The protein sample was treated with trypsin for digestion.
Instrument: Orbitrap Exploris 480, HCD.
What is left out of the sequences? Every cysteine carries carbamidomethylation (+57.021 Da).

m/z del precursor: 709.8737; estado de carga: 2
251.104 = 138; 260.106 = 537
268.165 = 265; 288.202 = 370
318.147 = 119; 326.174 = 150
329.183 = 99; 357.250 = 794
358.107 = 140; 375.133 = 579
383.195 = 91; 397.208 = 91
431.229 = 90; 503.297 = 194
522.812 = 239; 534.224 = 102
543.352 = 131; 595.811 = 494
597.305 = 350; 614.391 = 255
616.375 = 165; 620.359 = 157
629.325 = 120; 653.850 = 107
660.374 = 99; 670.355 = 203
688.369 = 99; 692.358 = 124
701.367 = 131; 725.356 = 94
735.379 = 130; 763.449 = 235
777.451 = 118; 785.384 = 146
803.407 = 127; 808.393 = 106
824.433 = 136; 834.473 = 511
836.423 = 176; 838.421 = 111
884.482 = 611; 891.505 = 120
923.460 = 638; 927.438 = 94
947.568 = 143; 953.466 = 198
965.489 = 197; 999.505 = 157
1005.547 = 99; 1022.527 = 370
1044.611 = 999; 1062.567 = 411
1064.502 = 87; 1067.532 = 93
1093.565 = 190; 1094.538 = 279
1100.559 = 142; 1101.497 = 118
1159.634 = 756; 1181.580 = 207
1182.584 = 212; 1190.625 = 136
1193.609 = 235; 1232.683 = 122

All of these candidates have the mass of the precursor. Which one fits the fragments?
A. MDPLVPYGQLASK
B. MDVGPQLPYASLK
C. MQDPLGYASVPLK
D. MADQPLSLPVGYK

MQDPLGYASVPLK, option C.

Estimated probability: 0.99
Labelled peaks: 260.106 b2; 268.165 internal-PLG; 326.174 internal-DPL; 357.250 y3; 358.107 b3-NH3; 375.133 b3; 383.195 internal-DPLG; 431.229 internal-PLGY; 522.812 y10 2+; 543.352 y5; 614.391 y6; 701.367 parent-NH3 2+; 777.451 y7; 834.473 y8; 947.568 y9; 1044.611 y10; 1159.634 y11